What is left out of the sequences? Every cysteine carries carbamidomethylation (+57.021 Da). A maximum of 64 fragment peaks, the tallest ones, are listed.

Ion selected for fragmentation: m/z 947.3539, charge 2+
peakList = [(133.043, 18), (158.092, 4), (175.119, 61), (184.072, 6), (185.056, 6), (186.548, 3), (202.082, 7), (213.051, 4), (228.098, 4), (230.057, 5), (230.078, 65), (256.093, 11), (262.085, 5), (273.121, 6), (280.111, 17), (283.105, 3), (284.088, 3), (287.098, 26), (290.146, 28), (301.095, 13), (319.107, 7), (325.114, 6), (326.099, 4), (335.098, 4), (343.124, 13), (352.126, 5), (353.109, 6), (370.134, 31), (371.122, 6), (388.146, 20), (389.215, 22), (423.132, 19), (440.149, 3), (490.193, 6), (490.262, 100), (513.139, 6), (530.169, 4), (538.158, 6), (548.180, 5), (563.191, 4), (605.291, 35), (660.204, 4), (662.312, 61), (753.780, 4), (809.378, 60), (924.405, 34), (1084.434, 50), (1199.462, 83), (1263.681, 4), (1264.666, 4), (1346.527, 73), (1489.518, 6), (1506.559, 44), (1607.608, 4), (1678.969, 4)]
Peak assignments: 175.119 y1 +R; 290.146 y2 +D; 389.215 y3 +V; 490.262 y4 +T; 605.291 y5 +D; 662.312 y6 +G; 809.378 y7 +F; 924.405 y8 +D; 1084.434 y9 +C; 1199.462 y10 +D; 1346.527 y11 +F; 1506.559 y12 +C; 753.780 y12^2+; 1607.608 y13 +T; 230.078 b2 +ND; 287.098 b3 +G; 388.146 b4 +T; 548.180 b5 +C; 158.092 y1-NH3; 273.121 y2-NH3; 213.051 b2-NH3; 370.134 b4-H2O; 371.122 b4-NH3; 530.169 b5-H2O; 202.082 a2; 262.085 internal-TC; 301.095 internal-GTC-H2O; 319.107 internal-GTC; 423.132 internal-CFD; 538.158 internal-FDCD; 133.043 immonium C(cam)
Best match: NDGTCFDCDFGDTVDR
Estimated confidence: firm, 99%
PTMs: only the fixed ones
Calculated monoisotopic mass: 1892.6941 Da
Precursor mass error: -0.5 ppm
Share of listed intensity explained: 87%
Bonds covered: 14 of 15
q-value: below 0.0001
Source protein: TIGR04551 family protein (MXAN_5931, Q1CZV5)
Neutral mass: 1892.693 Da
Residues whose order the peaks leave open: N1-D2

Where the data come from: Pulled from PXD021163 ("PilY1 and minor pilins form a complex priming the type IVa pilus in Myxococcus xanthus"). The sample analysed here came from Myxococcus xanthus DK 1622. The sample: strain: DK1622 derivative. Proteolysis was carried out with trypsin. The spectra were recorded on Q Exactive.